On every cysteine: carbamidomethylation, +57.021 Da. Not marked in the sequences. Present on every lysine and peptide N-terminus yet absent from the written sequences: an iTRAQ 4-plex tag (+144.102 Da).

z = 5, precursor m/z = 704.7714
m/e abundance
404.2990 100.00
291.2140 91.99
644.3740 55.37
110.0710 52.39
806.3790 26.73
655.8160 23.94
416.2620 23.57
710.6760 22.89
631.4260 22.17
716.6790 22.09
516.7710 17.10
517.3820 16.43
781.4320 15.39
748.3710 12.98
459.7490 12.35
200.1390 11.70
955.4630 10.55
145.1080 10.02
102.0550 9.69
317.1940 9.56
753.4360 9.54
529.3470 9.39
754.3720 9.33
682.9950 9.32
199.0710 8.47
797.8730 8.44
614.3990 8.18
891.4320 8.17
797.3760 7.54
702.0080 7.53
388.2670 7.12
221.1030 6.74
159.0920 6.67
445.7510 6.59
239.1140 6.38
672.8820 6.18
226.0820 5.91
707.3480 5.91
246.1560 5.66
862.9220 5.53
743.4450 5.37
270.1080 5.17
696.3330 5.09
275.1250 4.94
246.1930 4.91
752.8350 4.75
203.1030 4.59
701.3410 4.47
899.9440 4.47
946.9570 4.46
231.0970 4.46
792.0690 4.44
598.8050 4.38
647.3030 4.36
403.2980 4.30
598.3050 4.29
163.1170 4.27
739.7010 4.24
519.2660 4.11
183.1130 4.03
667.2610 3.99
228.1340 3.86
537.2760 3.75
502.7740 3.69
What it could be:
1) TAVIDHHNYDVSDLGQHTLIVADTENLLK (prob. 99%)
PTMs: only the fixed ones; Molecular formula: C149[13C]6H247N41[15N]2O50; Monoisotopic mass: 3518.8249 Da; Intensity explained: 82%; Cleavages seen: 22 of 28; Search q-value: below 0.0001; From protein: Dolichyl-diphosphooligosaccharide--protein glycosyltransferase 48 kDa subunit (Ddost, O54734); Position in protein: 139-167; Order taken from the database: V11-D13, V21-E25
Fragment assignments:
  404.2990 y2
  291.2140 y1
  644.3740 b5
  110.0710 Imm-H
  806.3790 b13^2
  655.8160 b10^2
  416.2620 b3
  631.4260 y4
  716.6790 b18^3
  516.7710 b8^2
  517.3820 y3
  781.4320 b6
  459.7490 b7^2
  200.1390 int(NL-CO)
  955.4630 b16^2
  145.1080 cleaved tag
  102.0550 Imm-E
  317.1940 b2
  753.4360 a6
  529.3470 b4
  754.3720 b19^3
  682.9950 b17^3
  797.8730 b13-NH3^2
  614.3990 y4-NH3
  891.4320 b15^2
  797.3760 b13-H2O^2
  388.2670 a3
  221.1030 int(HT-H2O)
  239.1140 int(HT)
  246.1560 b1
  862.9220 b14^2
  743.4450 y5-NH3
  275.1250 int(HH)
  203.1030 int(TE-CO)
  946.9570 b16-NH3^2
  231.0970 int(TE)
  792.0690 b20^3
  598.8050 b9^2 13C
  647.3030 b10-NH3^2
  598.3050 b9^2
  228.1340 int(NL)

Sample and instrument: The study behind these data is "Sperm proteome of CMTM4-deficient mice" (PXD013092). Sample: Mus musculus. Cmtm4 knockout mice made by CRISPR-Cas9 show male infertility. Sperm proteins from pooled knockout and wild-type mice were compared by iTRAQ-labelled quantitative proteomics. Cleaved with trypsin. MS/MS acquired on Q Exactive.